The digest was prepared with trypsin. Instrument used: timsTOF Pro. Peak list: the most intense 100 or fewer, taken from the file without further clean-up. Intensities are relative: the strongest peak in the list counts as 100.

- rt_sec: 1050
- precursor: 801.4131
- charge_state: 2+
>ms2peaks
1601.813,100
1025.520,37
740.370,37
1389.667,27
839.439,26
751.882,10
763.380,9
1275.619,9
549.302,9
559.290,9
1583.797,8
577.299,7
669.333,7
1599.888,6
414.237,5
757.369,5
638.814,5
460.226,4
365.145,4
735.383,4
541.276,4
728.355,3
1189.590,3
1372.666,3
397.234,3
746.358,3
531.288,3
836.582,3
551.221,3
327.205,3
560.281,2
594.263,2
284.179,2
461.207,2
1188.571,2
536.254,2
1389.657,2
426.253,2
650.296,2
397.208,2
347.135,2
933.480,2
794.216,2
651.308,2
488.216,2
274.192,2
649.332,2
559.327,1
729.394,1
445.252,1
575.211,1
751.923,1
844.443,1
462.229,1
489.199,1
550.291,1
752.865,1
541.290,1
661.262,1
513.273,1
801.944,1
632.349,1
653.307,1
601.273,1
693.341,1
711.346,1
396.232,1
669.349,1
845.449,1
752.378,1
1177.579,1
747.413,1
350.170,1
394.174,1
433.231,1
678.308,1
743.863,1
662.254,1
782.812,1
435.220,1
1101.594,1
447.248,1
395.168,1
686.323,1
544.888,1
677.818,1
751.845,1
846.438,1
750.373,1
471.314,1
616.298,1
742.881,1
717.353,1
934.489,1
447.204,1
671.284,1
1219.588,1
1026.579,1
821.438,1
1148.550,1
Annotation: y4 = 426.253 | y5 +D = 541.276 | y6 +Q = 669.333 | y7 +A = 740.370 | y8 +V = 839.439 | y9 +W = 1025.520 | y10 +Y = 1188.571 | y11 +S = 1275.619 | y12 +N = 1389.657 | y13++ +L = 751.882 | b3 +VLN = 327.205 | b4 +S = 414.237 | b5 +Y = 577.299 | b6 +W = 763.380 | b8 +VA = 933.480 | b13++ = 728.355 | y8-H2O = 821.438 | y12-H2O++ = 686.323 | y13-H2O++ = 742.881 | b4-H2O = 396.232 | b4-NH3 = 397.208 | b5-H2O = 559.290 | b5-NH3 = 560.281 | b6-NH3 = 746.358 | b7-H2O = 844.443 | a5 = 549.302 | a6 = 735.383 | prec = 1601.813 | internal NSY-H2O = 347.135 | internal NSY = 365.145 | internal DAAH = 395.168 | internal SYWV = 536.254 | y13++ iso1 = 752.378 | b7-H2O iso1 = 845.449 | b8 iso1 = 934.489
Assignment: VLNSYWVAQDAAHK (99%)
Formula: C73H108N20O21; Theoretical neutral mass: 1600.7998 Da; Error: +7.4 ppm; Bonds covered: 11 of 13; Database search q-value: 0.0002